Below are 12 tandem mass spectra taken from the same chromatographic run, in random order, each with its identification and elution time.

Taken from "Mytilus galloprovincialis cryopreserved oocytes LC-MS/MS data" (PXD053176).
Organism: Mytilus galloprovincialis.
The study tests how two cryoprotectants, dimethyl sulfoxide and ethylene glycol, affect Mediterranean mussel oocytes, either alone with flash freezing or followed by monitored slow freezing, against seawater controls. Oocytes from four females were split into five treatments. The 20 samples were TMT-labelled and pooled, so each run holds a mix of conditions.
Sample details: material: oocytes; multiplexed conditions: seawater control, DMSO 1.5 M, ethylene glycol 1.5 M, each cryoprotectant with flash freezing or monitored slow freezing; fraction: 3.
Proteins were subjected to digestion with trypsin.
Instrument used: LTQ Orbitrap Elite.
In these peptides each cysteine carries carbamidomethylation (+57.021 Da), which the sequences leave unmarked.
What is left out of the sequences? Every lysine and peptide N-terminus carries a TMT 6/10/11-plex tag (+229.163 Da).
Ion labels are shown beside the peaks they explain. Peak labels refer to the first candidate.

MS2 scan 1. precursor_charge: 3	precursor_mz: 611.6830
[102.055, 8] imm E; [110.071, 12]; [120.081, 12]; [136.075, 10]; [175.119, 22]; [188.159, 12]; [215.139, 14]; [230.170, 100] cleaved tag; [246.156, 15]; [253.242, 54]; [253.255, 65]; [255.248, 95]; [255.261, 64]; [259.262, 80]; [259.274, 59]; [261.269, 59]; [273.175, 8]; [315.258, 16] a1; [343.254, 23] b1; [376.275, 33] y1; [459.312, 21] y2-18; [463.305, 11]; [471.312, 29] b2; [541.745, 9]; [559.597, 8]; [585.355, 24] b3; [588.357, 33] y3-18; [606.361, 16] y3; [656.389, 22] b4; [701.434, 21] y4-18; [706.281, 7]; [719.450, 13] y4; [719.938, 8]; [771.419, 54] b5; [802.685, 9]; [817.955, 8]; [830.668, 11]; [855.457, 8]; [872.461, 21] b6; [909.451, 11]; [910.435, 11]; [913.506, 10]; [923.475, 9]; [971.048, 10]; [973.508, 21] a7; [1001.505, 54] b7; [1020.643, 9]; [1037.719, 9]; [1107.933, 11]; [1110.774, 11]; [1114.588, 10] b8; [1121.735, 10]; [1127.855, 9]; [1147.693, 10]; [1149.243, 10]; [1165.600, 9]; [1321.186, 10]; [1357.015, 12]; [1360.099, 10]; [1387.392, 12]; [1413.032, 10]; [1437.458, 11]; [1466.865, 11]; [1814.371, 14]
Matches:
  LQNADTEIIETK [high, 99%]
RT: 113.3 min

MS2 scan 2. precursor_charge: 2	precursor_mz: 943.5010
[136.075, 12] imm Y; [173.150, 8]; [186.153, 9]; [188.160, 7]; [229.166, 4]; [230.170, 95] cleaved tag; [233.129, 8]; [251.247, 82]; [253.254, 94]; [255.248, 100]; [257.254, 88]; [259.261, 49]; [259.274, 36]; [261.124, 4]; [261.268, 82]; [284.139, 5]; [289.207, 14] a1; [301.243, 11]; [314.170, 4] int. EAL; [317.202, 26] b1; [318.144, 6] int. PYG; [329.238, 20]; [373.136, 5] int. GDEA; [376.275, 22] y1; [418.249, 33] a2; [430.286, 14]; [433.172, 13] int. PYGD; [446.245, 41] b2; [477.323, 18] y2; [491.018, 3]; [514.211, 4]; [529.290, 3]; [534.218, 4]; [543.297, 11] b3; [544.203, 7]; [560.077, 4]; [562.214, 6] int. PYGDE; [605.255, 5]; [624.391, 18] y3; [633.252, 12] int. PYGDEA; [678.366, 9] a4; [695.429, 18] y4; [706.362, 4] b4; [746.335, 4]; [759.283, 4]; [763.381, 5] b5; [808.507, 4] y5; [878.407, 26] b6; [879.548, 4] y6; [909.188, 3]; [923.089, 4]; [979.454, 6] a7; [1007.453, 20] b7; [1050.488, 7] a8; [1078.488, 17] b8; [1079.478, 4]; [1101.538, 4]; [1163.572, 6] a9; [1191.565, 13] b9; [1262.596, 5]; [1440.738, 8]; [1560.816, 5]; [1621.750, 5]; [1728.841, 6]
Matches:
  SEPYGDEALAFTK [high, 99%]
RT: 125.4 min

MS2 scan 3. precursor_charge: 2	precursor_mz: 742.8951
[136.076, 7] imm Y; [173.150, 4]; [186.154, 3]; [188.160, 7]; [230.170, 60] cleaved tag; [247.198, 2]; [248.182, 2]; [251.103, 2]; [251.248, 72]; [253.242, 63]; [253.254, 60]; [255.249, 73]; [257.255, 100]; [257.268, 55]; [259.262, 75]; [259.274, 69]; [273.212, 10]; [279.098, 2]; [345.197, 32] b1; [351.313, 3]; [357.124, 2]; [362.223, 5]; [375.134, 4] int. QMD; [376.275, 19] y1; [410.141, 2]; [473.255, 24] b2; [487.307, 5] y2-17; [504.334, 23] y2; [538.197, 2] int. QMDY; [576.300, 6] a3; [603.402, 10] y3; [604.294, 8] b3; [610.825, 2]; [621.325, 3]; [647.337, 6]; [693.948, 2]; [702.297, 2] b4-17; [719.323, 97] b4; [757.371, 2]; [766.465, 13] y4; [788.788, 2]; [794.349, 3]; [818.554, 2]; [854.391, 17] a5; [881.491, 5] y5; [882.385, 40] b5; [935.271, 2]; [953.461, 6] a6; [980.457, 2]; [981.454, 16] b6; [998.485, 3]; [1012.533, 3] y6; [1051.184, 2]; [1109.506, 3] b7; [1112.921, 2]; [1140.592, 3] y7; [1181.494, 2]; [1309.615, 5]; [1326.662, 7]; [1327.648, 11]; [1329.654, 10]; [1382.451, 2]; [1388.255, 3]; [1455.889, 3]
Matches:
  DQMDYVQK [high, 99%]
RT: 88.8 min

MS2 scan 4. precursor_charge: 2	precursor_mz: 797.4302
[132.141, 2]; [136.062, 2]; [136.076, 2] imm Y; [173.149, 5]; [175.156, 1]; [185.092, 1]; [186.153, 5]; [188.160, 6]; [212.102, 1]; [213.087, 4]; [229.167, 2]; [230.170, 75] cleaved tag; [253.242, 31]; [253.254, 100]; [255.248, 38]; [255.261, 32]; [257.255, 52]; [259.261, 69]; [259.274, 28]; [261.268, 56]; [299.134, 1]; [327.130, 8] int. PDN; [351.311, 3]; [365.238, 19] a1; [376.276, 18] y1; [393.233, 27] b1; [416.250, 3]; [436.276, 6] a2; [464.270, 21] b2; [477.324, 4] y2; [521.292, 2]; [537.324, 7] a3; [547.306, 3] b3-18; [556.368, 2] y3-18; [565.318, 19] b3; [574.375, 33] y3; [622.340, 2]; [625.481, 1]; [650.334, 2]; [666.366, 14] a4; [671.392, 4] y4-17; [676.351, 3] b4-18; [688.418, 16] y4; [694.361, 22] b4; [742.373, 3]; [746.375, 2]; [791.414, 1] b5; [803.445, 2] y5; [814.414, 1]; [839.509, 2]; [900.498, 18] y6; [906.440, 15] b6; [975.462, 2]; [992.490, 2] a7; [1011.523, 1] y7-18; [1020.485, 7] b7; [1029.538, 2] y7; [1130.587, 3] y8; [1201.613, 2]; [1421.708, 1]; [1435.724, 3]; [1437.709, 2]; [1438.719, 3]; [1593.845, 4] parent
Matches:
  YATEPDNPTK [high, 99%]
RT: 74.0 min

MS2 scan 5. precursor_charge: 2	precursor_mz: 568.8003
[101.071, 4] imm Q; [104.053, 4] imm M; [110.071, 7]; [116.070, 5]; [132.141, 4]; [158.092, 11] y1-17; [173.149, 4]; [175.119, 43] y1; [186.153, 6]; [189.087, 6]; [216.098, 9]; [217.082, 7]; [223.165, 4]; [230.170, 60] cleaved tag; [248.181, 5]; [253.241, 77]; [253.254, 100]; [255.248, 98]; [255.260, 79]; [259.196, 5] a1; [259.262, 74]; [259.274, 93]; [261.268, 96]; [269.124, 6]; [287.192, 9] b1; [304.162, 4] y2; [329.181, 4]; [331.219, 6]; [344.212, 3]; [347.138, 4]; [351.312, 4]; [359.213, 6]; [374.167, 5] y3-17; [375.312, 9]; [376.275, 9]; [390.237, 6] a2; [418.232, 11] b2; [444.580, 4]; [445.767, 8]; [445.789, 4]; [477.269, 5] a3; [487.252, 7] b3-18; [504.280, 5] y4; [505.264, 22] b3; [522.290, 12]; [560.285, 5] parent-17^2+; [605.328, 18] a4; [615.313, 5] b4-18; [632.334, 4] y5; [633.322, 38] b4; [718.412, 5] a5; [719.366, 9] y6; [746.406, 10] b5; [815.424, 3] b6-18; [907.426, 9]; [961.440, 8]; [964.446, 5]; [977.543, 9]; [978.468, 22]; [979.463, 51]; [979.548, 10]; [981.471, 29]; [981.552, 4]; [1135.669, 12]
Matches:
  GMSQLSER [high, 99%]
RT: 62.0 min

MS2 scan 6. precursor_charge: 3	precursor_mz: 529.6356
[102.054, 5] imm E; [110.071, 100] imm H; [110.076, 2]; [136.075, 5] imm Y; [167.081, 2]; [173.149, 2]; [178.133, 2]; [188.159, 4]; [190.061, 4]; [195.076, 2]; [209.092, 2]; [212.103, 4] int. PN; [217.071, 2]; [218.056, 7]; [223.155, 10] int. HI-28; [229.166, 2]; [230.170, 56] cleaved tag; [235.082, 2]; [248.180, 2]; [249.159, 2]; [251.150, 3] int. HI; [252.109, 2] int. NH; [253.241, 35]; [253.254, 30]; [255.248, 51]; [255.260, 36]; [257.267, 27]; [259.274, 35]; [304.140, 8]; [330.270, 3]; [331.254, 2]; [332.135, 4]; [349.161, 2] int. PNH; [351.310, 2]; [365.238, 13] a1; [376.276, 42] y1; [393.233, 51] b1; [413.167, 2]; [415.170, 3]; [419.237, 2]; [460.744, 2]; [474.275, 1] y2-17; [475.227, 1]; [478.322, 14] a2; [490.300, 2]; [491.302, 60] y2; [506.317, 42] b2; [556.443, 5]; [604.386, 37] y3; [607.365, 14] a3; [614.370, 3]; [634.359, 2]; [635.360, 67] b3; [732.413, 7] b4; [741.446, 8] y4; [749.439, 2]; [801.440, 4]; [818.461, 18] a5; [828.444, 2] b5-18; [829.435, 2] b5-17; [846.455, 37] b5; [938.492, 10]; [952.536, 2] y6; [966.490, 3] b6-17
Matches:
  YIEPNHIDK [high, 99%]
RT: 81.7 min

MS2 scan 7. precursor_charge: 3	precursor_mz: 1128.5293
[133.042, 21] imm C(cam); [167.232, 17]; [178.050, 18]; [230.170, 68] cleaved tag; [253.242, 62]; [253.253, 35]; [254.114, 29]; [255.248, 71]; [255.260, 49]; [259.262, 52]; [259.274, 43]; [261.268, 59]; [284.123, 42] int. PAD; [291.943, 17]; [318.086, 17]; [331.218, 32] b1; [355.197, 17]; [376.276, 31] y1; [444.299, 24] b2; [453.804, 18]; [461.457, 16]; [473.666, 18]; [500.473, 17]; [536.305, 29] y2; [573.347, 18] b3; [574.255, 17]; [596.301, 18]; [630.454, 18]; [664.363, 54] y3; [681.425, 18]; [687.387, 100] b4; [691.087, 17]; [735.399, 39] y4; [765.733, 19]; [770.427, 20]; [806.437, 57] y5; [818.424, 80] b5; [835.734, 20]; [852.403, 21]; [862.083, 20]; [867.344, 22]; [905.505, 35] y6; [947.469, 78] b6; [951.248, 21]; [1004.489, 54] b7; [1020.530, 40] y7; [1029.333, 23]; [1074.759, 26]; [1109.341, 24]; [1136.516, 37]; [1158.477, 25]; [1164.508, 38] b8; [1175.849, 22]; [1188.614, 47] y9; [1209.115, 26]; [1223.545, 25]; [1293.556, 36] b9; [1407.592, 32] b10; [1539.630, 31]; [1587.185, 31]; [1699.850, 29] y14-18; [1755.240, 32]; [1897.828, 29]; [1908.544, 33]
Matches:
  TIENMEGCENCVQTVNSPADVAAQCK [high, 99%]
RT: 116.7 min

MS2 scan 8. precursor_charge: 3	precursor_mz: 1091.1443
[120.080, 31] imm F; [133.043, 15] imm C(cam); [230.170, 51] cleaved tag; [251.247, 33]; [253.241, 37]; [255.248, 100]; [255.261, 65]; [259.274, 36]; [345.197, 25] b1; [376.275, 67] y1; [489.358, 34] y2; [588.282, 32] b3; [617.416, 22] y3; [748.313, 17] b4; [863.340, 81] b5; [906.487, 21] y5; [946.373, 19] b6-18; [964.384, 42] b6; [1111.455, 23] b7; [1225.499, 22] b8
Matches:
  DQDCDTFNQCGTCTTFGQCEQLK [high, 99%]
RT: 116.1 min

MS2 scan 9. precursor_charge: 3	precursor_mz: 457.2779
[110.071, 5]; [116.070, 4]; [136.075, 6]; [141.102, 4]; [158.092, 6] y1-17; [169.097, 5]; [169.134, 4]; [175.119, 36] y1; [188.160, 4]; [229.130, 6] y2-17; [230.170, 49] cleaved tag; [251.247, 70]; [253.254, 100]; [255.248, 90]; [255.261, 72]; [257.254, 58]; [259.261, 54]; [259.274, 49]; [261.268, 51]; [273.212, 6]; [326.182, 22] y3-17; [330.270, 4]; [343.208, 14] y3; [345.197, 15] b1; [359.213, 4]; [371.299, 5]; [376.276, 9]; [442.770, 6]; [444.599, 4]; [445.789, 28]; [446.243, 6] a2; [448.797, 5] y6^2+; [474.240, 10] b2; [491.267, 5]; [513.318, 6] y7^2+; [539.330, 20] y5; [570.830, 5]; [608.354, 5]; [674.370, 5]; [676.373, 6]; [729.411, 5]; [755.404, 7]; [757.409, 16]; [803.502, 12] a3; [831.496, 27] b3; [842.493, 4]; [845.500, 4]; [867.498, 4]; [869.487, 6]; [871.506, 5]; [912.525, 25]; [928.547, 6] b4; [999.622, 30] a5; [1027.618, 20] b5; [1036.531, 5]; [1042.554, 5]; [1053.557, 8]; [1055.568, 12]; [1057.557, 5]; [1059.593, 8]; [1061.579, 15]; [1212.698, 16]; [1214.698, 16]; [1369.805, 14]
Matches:
  DEKPVPAR [high, 99%]
RT: 52.2 min

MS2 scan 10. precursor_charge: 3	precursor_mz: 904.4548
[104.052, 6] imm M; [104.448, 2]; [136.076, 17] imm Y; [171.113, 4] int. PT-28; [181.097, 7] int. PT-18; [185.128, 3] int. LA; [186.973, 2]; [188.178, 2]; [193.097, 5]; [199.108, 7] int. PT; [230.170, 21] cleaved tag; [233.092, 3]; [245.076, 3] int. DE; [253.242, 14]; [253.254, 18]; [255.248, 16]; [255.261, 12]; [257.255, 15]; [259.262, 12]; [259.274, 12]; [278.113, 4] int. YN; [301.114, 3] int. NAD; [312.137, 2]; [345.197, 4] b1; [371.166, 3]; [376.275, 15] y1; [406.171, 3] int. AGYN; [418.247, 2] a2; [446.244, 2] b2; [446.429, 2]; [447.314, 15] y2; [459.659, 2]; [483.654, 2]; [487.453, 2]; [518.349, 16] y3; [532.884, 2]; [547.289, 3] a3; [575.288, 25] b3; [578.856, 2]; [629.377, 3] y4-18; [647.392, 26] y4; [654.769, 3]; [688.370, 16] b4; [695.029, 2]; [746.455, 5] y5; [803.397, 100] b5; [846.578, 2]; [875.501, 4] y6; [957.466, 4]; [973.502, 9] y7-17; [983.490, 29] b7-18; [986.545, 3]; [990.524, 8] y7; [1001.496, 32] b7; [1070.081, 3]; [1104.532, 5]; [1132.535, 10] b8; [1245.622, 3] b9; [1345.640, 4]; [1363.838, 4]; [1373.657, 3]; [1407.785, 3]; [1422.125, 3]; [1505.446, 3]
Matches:
  DTELDPTMLAGYNADEVEAAK [high, 99%]
RT: 150.3 min

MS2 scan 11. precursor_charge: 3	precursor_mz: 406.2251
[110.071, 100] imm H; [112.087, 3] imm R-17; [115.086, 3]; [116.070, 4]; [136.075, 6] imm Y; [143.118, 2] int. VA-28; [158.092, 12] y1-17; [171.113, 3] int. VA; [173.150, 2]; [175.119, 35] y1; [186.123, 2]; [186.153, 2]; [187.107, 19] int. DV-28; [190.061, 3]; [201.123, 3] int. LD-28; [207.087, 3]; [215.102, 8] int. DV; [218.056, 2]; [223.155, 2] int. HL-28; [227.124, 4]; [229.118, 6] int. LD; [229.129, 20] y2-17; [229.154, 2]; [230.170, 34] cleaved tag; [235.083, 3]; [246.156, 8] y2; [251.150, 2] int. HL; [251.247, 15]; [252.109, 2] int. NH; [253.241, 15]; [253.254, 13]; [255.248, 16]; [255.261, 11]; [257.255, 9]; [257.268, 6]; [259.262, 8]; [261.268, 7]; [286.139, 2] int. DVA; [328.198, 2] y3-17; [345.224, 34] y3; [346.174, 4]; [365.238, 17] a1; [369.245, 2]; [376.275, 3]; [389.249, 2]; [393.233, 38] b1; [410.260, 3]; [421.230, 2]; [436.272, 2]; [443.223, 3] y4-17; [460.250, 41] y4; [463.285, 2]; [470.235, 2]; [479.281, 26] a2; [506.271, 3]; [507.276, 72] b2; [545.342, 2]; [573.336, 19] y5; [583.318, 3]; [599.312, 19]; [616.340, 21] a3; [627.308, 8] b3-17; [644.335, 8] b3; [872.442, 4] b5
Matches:
  YNHLDVAR [high, 99%]
RT: 58.5 min

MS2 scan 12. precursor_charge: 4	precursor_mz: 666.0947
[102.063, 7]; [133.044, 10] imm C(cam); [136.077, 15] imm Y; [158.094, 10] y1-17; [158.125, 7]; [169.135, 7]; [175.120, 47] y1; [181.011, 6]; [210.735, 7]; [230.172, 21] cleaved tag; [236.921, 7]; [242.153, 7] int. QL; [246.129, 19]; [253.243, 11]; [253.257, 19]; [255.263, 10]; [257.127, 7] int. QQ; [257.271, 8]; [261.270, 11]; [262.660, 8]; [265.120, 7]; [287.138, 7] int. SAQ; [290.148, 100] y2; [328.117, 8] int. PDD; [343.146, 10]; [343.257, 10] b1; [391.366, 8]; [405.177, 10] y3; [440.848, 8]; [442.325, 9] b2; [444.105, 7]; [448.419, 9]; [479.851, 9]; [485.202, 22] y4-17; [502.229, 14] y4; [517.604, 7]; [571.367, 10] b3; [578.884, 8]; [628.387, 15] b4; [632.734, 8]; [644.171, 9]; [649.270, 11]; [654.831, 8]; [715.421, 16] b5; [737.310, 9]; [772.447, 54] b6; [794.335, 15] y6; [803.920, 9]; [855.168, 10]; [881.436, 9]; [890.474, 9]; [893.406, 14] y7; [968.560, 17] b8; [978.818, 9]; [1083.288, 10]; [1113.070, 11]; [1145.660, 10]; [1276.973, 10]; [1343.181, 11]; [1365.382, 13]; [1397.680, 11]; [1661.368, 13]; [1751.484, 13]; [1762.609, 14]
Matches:
  LVEGSGPVCLSAQQLVEYPDDR [fairly high, 90%]
RT: 151.0 min